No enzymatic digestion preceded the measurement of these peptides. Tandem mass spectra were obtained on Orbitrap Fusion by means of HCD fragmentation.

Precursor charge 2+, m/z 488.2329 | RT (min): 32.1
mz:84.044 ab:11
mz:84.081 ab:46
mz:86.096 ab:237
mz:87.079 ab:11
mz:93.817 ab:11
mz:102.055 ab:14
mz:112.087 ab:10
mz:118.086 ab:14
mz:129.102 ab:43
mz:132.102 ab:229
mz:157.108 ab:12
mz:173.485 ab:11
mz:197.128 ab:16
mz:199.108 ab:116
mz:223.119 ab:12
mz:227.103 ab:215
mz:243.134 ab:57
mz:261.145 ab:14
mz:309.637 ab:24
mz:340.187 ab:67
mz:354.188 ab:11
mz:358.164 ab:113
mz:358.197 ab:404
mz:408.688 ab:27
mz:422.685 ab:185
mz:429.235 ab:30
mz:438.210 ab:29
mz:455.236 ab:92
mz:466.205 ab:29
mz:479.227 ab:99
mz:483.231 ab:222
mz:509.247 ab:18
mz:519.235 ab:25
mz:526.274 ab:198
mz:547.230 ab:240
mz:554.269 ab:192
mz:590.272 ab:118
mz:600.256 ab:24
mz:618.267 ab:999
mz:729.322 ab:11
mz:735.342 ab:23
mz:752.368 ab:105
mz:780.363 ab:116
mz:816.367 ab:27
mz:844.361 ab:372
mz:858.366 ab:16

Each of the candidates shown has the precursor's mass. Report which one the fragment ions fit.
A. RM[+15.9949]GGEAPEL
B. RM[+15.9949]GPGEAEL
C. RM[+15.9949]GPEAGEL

Choice A (RM[+15.9949]GGEAPEL).

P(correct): 99%
Ion assignments: b6 at 618.267, y3 at 358.197, b8 at 844.361, b5 at 547.230, L/I immonium at 86.096, y1 at 132.102, b5-CH4SO at 483.231, internal-PE at 227.103, b6-CH4SO at 554.269, b8++ at 422.685, a6 at 590.272, internal-PE-CO at 199.108, b8-CH4SO at 780.363, b7++ at 358.164, precursor-H2O++ at 479.227, y3-H2O at 340.187, y2-H2O at 243.134, y4 at 429.235, a8 at 816.367, a5 at 519.235, b6-H2O at 600.256, b6++ at 309.637, y2 at 261.145, E immonium at 102.055, E-H2O immonium at 84.044, b4-CH4SO at 354.188, R-NH3 immonium at 112.087